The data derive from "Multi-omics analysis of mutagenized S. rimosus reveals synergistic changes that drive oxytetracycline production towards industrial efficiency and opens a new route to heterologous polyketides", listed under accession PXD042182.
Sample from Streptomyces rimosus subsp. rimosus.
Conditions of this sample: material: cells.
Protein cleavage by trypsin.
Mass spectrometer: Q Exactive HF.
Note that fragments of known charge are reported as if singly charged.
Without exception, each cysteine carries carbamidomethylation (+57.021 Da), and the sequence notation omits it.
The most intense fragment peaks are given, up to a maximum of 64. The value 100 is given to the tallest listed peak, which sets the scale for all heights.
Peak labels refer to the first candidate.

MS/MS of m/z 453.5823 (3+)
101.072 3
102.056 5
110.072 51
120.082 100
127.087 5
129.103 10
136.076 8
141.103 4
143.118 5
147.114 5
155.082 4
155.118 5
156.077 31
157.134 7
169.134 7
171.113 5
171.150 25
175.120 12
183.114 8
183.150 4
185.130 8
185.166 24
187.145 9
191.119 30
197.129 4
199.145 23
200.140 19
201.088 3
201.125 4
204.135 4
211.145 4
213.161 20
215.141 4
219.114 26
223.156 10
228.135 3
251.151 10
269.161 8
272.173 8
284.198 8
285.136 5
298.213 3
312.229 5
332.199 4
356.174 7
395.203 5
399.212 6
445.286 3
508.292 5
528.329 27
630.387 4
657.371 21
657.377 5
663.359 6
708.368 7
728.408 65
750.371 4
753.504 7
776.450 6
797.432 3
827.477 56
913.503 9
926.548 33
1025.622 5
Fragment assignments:
* 156.077 = y1 +H
* 269.161 = y2 +L
* 663.359 = y6
* 776.450 = y7 +L
* 913.503 = y8 +H
* 228.135 = b2 +NL
* 251.151 = y2-18
* 200.140 = a2
* 332.199 = int. LAF
* 356.174 = int. AFH
* 395.203 = int. HLSG
* 110.072 = imm H
* 120.082 = imm F
Peptide call: NLAFHLSGHILH, probability 70%; alternatively anything else, probability 30%